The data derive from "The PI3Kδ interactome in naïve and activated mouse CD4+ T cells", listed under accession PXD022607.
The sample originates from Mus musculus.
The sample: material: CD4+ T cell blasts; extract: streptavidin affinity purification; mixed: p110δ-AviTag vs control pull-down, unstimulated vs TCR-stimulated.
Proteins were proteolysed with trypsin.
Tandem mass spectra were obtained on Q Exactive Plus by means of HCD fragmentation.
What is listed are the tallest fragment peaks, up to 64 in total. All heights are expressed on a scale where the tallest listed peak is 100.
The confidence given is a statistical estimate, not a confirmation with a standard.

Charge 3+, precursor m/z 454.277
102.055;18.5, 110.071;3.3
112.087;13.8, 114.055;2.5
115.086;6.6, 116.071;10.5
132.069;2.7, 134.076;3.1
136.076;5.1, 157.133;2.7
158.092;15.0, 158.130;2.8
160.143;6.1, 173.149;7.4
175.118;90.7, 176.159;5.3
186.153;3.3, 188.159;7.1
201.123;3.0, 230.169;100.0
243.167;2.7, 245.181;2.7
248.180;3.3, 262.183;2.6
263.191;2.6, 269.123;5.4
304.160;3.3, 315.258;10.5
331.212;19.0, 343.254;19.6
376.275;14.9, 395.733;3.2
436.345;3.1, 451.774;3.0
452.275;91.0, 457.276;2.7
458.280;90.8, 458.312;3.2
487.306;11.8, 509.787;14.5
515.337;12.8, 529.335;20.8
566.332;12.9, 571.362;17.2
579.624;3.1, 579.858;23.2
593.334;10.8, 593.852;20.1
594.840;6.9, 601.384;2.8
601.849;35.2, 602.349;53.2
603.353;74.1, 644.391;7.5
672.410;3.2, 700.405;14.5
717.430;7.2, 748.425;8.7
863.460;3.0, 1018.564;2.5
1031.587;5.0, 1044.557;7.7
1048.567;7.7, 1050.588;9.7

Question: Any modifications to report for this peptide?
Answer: Yes. Modification entry: a TMT 6/10/11-plex tag on the N-terminus and a TMT 6/10/11-plex tag on K5.

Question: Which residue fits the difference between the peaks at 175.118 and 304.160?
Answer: A gap of 129.042 fits glutamate (E), residue mass 129.043.

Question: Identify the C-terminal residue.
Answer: That is arginine (R).

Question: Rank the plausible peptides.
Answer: [+229.1629]-IDLEK[+229.1629]ER
Match confidence: 0.95

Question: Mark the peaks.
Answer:
ion	m/z
tag ion	230.169
y5++	452.275
b2+	458.280
y1+	175.118
b5++	529.335
b6++	593.852
b1+	343.254
y3++	331.212
E immonium	102.055
b3+	571.362
y1-NH3+	158.092
y6++	509.787
b4+	700.405
R-NH3 immonium	112.087
EK[+229.1629] internal	487.306
a1+	315.258
y3-NH3+	644.391
y2+	304.160
y4++	395.733
a4+	672.410
y6+	1018.564

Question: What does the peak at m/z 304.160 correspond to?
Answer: m/z 304.160: y2+, the last 2 residues (ER), charge 1+.

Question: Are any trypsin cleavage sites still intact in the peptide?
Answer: 1 left uncut: after K5.

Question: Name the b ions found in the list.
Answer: b1, b2, b3, b4, b5 and b6.

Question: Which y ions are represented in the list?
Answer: y1, y2, y3, y4, y5 and y6.